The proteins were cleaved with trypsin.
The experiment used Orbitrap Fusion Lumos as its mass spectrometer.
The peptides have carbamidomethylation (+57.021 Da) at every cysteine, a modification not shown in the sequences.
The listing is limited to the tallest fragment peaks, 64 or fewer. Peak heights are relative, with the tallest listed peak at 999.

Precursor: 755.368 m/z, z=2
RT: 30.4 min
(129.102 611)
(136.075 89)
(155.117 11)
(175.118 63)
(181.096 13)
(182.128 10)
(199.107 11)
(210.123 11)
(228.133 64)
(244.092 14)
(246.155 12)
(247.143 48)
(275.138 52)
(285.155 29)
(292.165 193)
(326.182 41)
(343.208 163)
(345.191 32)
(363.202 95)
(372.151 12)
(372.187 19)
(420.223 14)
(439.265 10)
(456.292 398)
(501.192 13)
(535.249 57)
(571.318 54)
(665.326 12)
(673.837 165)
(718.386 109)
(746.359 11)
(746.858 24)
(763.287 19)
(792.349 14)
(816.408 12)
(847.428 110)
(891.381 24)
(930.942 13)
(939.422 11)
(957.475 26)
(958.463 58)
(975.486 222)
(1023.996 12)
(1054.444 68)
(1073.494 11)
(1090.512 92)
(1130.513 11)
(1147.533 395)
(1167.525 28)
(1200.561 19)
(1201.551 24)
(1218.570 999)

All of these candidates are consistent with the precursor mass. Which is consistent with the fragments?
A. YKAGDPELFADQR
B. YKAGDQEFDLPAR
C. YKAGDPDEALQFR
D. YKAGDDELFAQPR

Select B (YKAGDQEFDLPAR). b and y ions that find a matching peak: 10 for A, 20 for B, 10 for C and 10 for D.

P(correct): 99%
Interpreted peaks: 136.075 -> Y immonium, 175.118 -> y1, 244.092 -> internal-DQ, 246.155 -> y2, 275.138 -> b2-NH3, 292.165 -> b2, 326.182 -> y3-NH3, 343.208 -> y3, 345.191 -> b3-H2O, 363.202 -> b3, 372.151 -> internal-AGDQ, 372.187 -> internal-KAGD, 420.223 -> b4, 439.265 -> y4-NH3, 456.292 -> y4, 535.249 -> b5, 571.318 -> y5, 665.326 -> y12-NH3(2+), 673.837 -> y12(2+), 718.386 -> y6, 746.359 -> parent-H2O(2+), 746.858 -> parent-NH3(2+), 792.349 -> b7, 847.428 -> y7, 939.422 -> b8, 957.475 -> y8-H2O, 958.463 -> y8-NH3, 975.486 -> y8, 1054.444 -> b9, 1073.494 -> y9-NH3, 1090.512 -> y9, 1130.513 -> y10-NH3, 1147.533 -> y10, 1167.525 -> b10, 1200.561 -> y11-H2O, 1201.551 -> y11-NH3, 1218.570 -> y11